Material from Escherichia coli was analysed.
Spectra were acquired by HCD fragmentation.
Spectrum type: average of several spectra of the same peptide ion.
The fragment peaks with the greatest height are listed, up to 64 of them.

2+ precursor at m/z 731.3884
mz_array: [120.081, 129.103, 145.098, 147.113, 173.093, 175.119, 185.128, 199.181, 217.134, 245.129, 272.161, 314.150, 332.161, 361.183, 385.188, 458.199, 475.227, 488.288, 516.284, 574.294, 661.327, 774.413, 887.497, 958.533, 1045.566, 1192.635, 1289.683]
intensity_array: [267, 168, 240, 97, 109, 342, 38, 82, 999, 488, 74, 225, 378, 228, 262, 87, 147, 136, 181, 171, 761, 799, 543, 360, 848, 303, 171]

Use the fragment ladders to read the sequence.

The precursor ion (m/z 731.3884, charge 2+) has a neutral mass of 1460.762 Da.

The y series goes from the C-terminus, and its starting value is water plus a proton (19.018):
y1 175.119: +156.101 = R
y? 361.183: +186.064 = perhaps W, or A + D, or E + G (order unknown)
y? 475.227: +114.044 = N
y? 574.294: +99.067 = V
y? 661.327: +87.033 = S
y? 774.413: +113.086 = L/I
y? 887.497: +113.084 = L/I
y? 958.533: +71.036 = A
y? 1045.566: +87.033 = S
y? 1192.635: +147.069 = F
y? 1289.683: +97.048 = P
From the final y ion to the full peptide (MH+): 172.09 = perhaps A + T (order unknown)

These singly charged ions give only part of the sequence: <gap 172.09>PFSALLSVN<gap 186.064>R. Any L could be I.

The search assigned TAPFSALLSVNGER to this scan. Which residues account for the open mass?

TA accounts for the 172.09 gap (calc. 172.085).
GE accounts for the 186.064 gap (calc. 186.064).
Whole peptide: calculated 1460.762 Da, measured 1460.762.

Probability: 99%
Peak assignments: [(217.134, "int(PF-CO)"), (1045.566, "y10"), (774.413, "y7"), (661.327, "y6"), (887.497, "y8"), (245.129, "int(PF)"), (332.161, "int(PFS)"), (958.533, "y9"), (175.119, "y1"), (1192.635, "y11"), (120.081, "F immonium"), (145.098, "a2"), (361.183, "y3"), (314.150, "int(PFS-H2O)"), (516.284, "int(PFSAL)"), (574.294, "y5"), (1289.683, "y12"), (475.227, "y4"), (173.093, "b2"), (458.199, "y4-NH3"), (272.161, "int(SAL)"), (185.128, "int(AL)")]